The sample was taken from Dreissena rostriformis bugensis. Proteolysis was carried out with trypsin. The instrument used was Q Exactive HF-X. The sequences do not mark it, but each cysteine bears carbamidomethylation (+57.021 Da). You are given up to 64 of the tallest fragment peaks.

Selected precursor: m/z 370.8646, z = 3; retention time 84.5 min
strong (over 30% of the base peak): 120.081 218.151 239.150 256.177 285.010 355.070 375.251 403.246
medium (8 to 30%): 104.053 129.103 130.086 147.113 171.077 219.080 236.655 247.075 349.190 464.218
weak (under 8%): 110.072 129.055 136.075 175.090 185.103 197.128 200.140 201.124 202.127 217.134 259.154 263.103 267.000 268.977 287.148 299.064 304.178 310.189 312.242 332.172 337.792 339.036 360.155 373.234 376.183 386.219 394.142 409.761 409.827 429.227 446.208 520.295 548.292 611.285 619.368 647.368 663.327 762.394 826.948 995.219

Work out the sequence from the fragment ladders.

At charge 3+, a precursor m/z of 370.8646 gives a neutral mass of 1109.572 Da.

Start at 19.018 (water plus a proton) and follow the y series from the C-terminus:
y1 147.113: +128.095 = K
y2 218.151: +71.038 = A
y3 349.190: +131.039 = M
y4 464.218: +115.028 = D
y5 611.285: +147.067 = F
The whole peptide (MH+) lies 499.29 above the last y ion, matching a gap, not read here

Reading from the N-terminal end, the b series starts at a proton (1.007):
b2 256.177: +255.170 = maybe R + V; order not shown
b3 403.246: +147.069 = F
b5 647.368: +244.122 = maybe F + P, or L/I + M; order not shown
b6 762.394: +115.026 = D
From the final b ion to the full peptide (MH+, water subtracted): 330.17 = a gap, not read here

b 403.246 plus y 611.285 differs from the neutral mass plus two protons by 97.06 = P

From these steps alone: <gap 255.170>FPFDMAK.

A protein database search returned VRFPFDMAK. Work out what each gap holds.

255.170: VR, 255.170 by calculation
Whole peptide: calculated 1109.569 Da, measured 1109.572.

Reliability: 99%
Peaks accounted for:
ion	m/z
imm M	104.053
b2-NH3++	120.081
y1-H2O	129.103
y1-NH3	130.086
y1	147.113
y2-H2O	200.140
y2-NH3	201.124
b3++	202.127
y2	218.151
internal DM-CO	219.080
b2-NH3	239.150
internal DM	247.075
b2	256.177
internal FD	263.103
internal RF	304.178
y3	349.190
internal PFD	360.155
a3	375.251
b3-NH3	386.219
internal FDM	394.142
b3	403.246
y4-H2O	446.208
y4	464.218
y5	611.285
a5	619.368
b5	647.368
b6	762.394